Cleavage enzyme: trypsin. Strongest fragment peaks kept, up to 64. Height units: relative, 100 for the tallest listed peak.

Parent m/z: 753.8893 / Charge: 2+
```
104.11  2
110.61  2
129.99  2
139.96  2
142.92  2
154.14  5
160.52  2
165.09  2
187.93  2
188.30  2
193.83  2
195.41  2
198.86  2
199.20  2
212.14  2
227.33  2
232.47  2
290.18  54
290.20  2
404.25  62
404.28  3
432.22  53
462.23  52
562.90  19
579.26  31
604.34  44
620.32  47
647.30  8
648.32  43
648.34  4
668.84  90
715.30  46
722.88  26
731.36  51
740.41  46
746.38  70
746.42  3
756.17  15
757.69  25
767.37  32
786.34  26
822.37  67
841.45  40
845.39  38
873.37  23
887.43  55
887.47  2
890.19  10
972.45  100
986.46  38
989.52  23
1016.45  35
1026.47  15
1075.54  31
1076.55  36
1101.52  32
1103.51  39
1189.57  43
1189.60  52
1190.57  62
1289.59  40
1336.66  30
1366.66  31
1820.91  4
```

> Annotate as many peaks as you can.
668.84 y13(2+)
404.25 y4
1190.57 b11
432.22 b4
1189.60 y12
740.41 y7
648.32 b6-H2O
841.45 y8
1103.51 b10
767.37 b7
1075.54 y10
1336.66 y13

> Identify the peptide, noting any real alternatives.
[+57.0215]-LFGGSFTHQASVAK 0.90

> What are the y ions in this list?
y4, y7, y8, y10, y12 and y13.